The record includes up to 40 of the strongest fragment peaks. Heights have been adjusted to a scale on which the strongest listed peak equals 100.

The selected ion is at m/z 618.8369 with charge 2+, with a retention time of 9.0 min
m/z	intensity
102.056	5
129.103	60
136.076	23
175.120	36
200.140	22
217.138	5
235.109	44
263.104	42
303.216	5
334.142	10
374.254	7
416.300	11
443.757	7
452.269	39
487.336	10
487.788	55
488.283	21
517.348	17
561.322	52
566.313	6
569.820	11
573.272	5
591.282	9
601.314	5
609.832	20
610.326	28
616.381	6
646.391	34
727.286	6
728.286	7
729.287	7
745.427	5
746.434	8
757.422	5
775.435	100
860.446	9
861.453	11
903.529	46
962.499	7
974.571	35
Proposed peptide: DFAKEETLKR, probability 0.99
Mods: none
Molecular formula: C54H89N15O18
Theoretical neutral mass: 1235.6510 Da
Matched intensity: 75%
Bond coverage: 9 of 9
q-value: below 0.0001
Source protein: Chaperone protein HtpG (htpG, A0A8S0XBU3)
Assignments: 102.056 -> immonium E, 175.120 -> y1, 200.140 -> int AK, 235.109 -> a2, 263.104 -> b2, 303.216 -> y2, 334.142 -> b3, 416.300 -> y3, 443.757 -> y7-17^2+, 452.269 -> y7^2+, 487.788 -> y8^2+, 517.348 -> y4, 561.322 -> y9^2+, 573.272 -> b5-18, 591.282 -> b5, 609.832 -> precursor-18^2+, 610.326 -> precursor-17^2+, 646.391 -> y5, 757.422 -> y6-18, 775.435 -> y6, 903.529 -> y7, 974.571 -> y8
Likely also present: M[Oxidation]QHEANYTDEELAKR, charge 3, m/z 617.62; its peaks: 374.254 -> y3, 487.336 -> y4, 616.381 -> y5, 727.286 -> b6, 745.427 -> y6, 860.446 -> y7

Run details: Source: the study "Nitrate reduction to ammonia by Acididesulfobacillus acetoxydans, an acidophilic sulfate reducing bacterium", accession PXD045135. Organism of origin: Acididesulfobacillus acetoxydans. The proteins underwent trypsin digestion. Instrument: Orbitrap Exploris 480, HCD.